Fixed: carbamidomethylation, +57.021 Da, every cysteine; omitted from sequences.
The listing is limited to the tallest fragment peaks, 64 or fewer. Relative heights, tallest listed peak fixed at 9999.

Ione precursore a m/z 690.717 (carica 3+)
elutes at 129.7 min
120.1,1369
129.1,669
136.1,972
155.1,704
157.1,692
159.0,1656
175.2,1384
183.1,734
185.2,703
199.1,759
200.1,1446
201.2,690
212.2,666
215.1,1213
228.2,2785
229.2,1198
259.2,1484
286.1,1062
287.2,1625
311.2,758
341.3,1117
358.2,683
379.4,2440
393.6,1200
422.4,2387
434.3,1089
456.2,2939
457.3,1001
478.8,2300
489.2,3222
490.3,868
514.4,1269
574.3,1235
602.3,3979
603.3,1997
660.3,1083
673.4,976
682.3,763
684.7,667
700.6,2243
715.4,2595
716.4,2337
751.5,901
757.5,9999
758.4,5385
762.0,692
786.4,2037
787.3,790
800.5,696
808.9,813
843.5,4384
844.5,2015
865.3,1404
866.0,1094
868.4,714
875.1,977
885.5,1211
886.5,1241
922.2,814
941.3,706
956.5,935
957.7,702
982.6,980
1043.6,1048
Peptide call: [Delta:H(2)C(2)]-IFSDLLAGLASAQPGFPLAR [90%]
Mods: an acetaldehyde adduct on the N-terminus
Calculated monoisotopic mass: 2069.1310 Da
Explained intensity: 63%
Cleavages seen: 12 of 19
Neutral mass: 2069.129 Da
Marked peaks: 120.1 imm F, 157.1 y1-H2O, 175.2 y1, 228.2 y2-H2O, 259.2 a2, 287.2 b2, 341.3 y3-H2O, 358.2 b6^2, 379.4 y7^2, 456.2 y4, 457.3 y4 iso1, 478.8 y9^2 or b9^2, 489.2 b4, 490.3 b4 iso1, 514.4 b10^2, 574.3 a5, 602.3 b5, 660.3 y6, 684.7 precursor-H2O^3, 715.4 b6, 757.5 y7, 758.4 y7 iso1, 786.4 b7, 787.3 b7 iso1, 843.5 b8, 844.5 b8 iso1, 868.4 y8-NH3, 885.5 y8, 956.5 y9 or b9, 1043.6 y10

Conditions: Sample conditions: organism: Salmonella enterica serovar Typhimurium; material: cells; medium: M9CA medium with glucose. Protein digestion was performed with trypsin. What were the spectra measured on? Orbitrap Fusion Lumos. Fragment masses are of low resolution, good to about 0.5 m/z.